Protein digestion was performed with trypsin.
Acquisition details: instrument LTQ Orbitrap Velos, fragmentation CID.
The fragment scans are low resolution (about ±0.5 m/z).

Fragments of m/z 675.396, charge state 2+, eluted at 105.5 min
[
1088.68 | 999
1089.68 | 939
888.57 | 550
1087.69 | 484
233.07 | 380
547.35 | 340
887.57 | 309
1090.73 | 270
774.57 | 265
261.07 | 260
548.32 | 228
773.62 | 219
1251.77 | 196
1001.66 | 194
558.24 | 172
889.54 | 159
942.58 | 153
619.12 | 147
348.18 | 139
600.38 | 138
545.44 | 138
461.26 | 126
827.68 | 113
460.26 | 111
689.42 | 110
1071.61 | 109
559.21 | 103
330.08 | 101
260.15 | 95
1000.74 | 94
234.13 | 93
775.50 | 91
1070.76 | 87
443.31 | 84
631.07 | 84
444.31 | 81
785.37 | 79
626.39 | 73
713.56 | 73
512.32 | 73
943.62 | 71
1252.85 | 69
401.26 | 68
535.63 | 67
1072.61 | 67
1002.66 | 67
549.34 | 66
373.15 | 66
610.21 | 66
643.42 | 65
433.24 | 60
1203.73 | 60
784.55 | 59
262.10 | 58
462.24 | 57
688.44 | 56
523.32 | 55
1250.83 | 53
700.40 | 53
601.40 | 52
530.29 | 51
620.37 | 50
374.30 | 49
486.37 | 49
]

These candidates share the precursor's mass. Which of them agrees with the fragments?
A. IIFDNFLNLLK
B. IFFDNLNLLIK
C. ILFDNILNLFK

B, that is, IFFDNLNLLIK. b and y ions matched to peaks: 7 for A, 13 for B and 4 for C.

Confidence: 99%
Explained peaks:
  233.07 a(2)
  260.15 y(2)
  261.07 b(2)
  373.15 y(3)
  486.37 y(4)
  523.32 b(4)
  545.44 y(9)^2
  600.38 y(5)
  601.40 y(5) 13C
  619.12 y(10)^2
  620.37 b(5)-NH3
  713.56 y(6)
  827.68 y(7)
  942.58 y(8)
  943.62 y(8) 13C
  1071.61 y(9)-H2O
  1089.68 y(9)
  1203.73 b(10)